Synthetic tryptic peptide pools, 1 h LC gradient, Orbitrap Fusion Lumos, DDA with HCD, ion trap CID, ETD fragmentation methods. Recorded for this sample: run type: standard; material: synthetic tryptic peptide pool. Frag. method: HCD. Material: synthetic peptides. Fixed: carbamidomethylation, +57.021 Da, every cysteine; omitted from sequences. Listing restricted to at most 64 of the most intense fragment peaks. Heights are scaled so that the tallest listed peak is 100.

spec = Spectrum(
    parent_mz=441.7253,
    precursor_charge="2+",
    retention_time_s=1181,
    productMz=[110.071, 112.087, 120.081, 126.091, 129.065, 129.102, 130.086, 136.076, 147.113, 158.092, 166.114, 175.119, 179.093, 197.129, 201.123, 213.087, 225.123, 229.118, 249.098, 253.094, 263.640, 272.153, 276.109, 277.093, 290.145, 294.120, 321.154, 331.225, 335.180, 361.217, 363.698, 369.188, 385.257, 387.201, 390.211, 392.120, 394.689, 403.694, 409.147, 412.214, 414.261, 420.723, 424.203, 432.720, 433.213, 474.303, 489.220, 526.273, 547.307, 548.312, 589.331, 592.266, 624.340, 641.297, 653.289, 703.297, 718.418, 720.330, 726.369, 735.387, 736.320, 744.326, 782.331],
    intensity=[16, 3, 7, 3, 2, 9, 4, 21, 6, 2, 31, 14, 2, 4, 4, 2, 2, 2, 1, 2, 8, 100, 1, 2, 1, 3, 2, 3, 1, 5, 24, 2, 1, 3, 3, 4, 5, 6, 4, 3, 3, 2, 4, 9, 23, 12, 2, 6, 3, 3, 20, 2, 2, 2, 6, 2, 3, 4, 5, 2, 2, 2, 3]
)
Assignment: [Acetyl]-NHDLSVR
How sure: good
Mods: acetylation on the N-terminus
Chemical formula: C36H59N13O13
Mass error: +0.6 ppm
Backbone bonds with an ion: 5 of 6
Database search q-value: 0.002
Neutral mass: 881.436 Da
Residues the ladder does not order: S5-V6
Peaks accounted for:
imm H 110.071
imm R-NH3 112.087
a1 129.065
y1-NH3 158.092
y1 175.119
b2-H2O 276.109
b2-NH3 277.093
b2 294.120
y3 361.217
y6++ 363.698
b3-NH3 392.120
b3 409.147
precursor-H2O++ 432.720
precursor-NH3++ 433.213
y4 474.303
y5 589.331